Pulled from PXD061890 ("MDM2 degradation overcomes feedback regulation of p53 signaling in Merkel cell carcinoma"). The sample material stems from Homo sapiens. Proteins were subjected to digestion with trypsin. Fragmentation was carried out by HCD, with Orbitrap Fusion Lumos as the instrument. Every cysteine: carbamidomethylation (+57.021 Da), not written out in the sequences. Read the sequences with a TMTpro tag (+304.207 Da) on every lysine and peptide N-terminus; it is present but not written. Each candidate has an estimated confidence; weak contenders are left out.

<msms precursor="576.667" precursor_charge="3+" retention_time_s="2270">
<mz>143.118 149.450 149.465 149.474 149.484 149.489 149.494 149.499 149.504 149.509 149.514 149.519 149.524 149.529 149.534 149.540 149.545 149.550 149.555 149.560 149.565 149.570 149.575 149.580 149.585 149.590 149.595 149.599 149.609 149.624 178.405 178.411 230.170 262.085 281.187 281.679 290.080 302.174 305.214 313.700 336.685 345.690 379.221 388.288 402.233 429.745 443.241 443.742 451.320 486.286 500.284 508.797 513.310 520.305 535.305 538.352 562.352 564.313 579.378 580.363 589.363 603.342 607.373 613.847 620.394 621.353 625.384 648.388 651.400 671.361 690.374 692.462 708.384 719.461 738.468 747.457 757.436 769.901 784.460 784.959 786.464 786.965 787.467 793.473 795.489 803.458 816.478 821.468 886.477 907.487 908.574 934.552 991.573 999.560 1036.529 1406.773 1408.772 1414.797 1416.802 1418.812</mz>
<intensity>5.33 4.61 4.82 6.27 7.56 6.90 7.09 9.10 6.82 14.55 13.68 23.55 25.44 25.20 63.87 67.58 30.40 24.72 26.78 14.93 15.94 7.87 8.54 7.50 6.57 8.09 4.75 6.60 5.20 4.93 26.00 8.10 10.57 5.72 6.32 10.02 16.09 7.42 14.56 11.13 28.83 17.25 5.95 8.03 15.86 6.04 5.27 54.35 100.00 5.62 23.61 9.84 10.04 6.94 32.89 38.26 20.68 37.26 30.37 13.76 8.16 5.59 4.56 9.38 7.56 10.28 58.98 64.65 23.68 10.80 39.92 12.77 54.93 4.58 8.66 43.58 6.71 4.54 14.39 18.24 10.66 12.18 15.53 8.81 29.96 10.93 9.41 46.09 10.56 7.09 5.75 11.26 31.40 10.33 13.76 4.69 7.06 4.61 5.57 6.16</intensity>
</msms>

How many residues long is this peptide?
9 residues in total.

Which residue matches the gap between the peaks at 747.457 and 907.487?
The observed gap, 160.030, agrees with the residue mass of cysteine (C) with carbamidomethylation, 160.031.

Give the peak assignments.
y1 at 451.320, b3 at 648.388, b4 at 747.457, b2 at 535.305, y2 at 579.378, y2-17 at 562.352, intact tag at 305.214, b6 at 1036.529, y3 at 692.462, y2-17^2 at 281.679, a3 at 620.394, b5 at 907.487, a4 at 719.461

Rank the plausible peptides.
TELVCELQK
ID confidence: 0.99
Also possible: none

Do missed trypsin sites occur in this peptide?
No site was missed.

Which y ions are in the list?
y1, y2 and y3.

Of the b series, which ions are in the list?
b2, b3, b4, b5 and b6.